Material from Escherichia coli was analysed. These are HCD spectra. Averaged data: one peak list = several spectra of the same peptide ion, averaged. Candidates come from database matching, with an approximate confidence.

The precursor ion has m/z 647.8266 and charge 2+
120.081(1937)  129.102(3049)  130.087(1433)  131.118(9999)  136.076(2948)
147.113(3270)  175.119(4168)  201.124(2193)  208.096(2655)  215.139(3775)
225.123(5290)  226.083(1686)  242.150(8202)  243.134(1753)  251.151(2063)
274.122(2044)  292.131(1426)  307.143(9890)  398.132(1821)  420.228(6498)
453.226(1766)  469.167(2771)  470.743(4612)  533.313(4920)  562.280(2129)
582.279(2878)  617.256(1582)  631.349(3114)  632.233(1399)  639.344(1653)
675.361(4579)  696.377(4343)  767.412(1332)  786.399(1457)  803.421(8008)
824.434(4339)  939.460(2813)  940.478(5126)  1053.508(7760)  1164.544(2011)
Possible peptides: {"IQNDGAYLLC[Carbamidomethyl]K": 0.99}
PTMs: carbamidomethylation on C10 | Chemical formula: C56H91N15O18S | Calculated monoisotopic mass: 1293.6387 Da | Intensity explained: 51% | Residues the ladder does not order: I1-Q2
What each peak is:
129.10,y1-H2O
130.09,y1-NH3
136.08,imm(Y)
147.11,y1
225.12,b2-NH3
242.15,b2
274.12,int. LC[Carbamidomethyl]
292.13,int. GAY
307.14,y2
420.23,y3
533.31,y4
582.28,y10-H2O 2+
696.38,y5
767.41,y6
824.43,y7
939.46,y8
1053.51,y9
1164.54,y10-NH3